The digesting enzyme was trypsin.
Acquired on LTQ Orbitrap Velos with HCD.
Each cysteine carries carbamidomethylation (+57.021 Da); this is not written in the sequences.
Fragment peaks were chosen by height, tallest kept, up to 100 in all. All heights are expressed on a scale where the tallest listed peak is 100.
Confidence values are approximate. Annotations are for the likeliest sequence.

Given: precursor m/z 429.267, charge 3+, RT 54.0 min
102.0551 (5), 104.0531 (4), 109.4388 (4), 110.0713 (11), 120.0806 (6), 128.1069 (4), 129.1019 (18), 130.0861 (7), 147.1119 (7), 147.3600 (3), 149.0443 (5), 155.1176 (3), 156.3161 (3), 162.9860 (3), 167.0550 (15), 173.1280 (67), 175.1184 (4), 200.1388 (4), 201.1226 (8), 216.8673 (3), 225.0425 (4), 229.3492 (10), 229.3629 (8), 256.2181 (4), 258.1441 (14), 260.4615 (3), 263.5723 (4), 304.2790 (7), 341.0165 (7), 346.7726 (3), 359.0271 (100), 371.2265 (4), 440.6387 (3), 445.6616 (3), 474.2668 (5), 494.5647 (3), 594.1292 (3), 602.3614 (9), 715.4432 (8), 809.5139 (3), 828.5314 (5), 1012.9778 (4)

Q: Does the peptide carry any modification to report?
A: None.

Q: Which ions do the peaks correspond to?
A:
* 147.1119 = y1+
* 474.2668 = y4+
* 602.3614 = y5+
* 715.4432 = y6+
* 828.5314 = y7+
* 201.1226 = b2+
* 129.1019 = y1-H2O+
* 130.0861 = y1-NH3+
* 173.1280 = a2+
* 258.1441 = LSG internal
* 371.2265 = LSGL internal

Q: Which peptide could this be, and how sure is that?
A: SLSGLILKNNVK - confident, 99%

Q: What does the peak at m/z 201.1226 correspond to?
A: Ion b2+ is the peak at m/z 201.1226: the first 2 residues (SL), charge 1+.

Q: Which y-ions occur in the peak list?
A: y1, y4, y5, y6 and y7.

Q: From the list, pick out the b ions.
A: b2.

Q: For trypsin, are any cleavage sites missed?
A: Missed after K8; count 1.